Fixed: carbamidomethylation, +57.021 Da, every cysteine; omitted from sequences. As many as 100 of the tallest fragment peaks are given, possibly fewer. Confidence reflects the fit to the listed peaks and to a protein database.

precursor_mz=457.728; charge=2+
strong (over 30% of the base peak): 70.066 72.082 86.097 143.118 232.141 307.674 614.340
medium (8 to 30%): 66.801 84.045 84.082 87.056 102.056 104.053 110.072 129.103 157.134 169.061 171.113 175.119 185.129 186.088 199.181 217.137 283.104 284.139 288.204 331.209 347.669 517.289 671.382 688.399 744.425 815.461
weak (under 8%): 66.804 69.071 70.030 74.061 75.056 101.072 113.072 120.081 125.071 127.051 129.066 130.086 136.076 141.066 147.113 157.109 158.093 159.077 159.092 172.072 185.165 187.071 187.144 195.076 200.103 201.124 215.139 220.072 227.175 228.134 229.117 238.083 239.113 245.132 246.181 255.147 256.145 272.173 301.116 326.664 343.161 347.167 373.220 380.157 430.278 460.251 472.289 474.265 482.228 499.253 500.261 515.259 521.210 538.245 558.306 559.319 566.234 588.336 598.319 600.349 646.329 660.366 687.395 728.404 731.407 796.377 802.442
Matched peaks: 175.119 [y1], 232.141 [y2], 331.209 [y3], 517.289 [y4], 614.340 [y5], 307.674 [y5 2+], 187.071 [b2], 301.116 [b3], 157.109 [y1-H2O], 158.093 [y1-NH3], 500.261 [y4-NH3], 169.061 [b2-H2O], 283.104 [b3-H2O], 380.157 [b4-H2O], 566.234 [b5-H2O], 102.056 [a1], 159.077 [a2], 70.066 [imm(P)], 72.082 [imm(V)], 84.045 [imm(E-H2O)], 87.056 [imm(N)], 159.092 [imm(W)]
Likeliest peptide: EGNPWVGR (99%)
Chemical formula: C40H59N13O12 | From protein: 4-hydroxy-tetrahydrodipicolinate reductase (dapB, A1B5T8) | Neutral mass: 913.441 Da | Residues the ladder does not order: E1-G2
Looks chimeric with: VAGVENVVK, 2+, precursor 457.77. Ions: 147.113 [y1], 171.113 [b2], 228.134 [b3], 246.181 [y2], 588.336 [y5], 744.425 [y7], 815.461 [y8]

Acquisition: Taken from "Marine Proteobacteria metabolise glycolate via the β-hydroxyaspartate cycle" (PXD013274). The biological material was derived from Paracoccus denitrificans PD1222. Recorded for this sample: strain: PD1222; material: cells; time: mid-exponential phase; extract: SDS lysate, tryptic peptides (SP3). Proteins were proteolysed with trypsin. MS used: Q Exactive.